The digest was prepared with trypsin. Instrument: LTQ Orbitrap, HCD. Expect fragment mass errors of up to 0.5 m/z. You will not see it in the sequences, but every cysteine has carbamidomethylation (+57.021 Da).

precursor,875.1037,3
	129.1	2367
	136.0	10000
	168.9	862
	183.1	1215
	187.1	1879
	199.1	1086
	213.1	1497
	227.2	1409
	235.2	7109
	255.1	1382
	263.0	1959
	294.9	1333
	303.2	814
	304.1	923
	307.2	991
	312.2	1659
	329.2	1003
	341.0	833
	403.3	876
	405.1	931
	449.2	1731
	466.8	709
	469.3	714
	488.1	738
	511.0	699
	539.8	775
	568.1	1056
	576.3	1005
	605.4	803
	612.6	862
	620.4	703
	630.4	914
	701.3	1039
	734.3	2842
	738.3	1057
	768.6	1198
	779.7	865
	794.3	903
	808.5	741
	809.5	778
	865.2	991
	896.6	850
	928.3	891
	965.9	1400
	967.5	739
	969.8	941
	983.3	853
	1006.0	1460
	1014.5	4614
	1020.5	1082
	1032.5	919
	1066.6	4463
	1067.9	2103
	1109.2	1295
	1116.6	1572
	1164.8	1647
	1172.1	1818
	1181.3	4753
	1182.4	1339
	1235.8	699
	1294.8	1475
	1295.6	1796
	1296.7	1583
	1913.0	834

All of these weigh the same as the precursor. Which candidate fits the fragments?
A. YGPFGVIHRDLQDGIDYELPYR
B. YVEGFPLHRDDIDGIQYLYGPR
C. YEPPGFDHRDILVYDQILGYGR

B

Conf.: 0.99
Assignments: 329.2 [y3 +GPR], 605.4 [y5 +LY], 303.2 [y5^2], 768.6 [y6 +Y], 896.6 [y7 +Q], 1294.8 [y11], 965.9 [y16^2], 1014.5 [y17^2 +P], 1116.6 [y19^2 +GF], 263.0 [b2 +YV], 449.2 [b4 +EG], 779.7 [b13^2], 928.3 [b16^2 +GIQ], 255.1 [y2-NH3], 312.2 [y3-NH3], 1913.0 [y16-H2O], 1172.1 [y20-H2O^2], 235.2 [a2], 1066.6 [y9 or b18^2], 1181.3 [y20^2 or y10], 136.0 [immonium Y]